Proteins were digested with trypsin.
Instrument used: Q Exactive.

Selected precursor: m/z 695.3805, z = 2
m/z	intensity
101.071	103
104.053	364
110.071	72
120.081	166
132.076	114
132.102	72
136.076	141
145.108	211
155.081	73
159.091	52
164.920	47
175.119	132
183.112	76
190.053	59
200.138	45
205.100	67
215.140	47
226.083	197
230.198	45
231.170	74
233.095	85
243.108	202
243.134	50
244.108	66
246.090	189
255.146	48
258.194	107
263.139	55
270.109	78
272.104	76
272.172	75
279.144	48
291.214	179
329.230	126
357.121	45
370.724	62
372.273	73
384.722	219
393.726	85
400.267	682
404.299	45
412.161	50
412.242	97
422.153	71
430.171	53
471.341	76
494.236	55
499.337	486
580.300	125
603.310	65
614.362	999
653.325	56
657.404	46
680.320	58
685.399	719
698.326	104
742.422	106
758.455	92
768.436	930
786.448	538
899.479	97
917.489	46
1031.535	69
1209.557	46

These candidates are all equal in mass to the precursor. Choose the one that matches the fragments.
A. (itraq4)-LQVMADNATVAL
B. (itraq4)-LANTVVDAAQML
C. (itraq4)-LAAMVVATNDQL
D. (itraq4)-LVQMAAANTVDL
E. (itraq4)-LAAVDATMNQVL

Candidate E, (itraq4)-LAAVDATMNQVL. Series b and y, matched ions: 2 for A, 4 for B, 4 for C, 2 for D and 11 for E.

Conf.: 0.99
Fragment assignments: 101.071 (Imm-Q), 104.053 (Imm-M), 132.102 (y1), 145.108 (intact tag), 205.100 (TM-CO internal), 230.198 (a1), 231.170 (y2), 233.095 (TM internal), 243.108 (NQ internal), 246.090 (MN internal), 258.194 (b1), 329.230 (b2), 372.273 (a3), 400.267 (b3), 471.341 (a4), 499.337 (b4), 614.362 (b5), 657.404 (a6), 685.399 (b6), 758.455 (a7), 768.436 (b7-H2O), 786.448 (b7), 899.479 (b8-H2O), 917.489 (b8), 1031.535 (b9)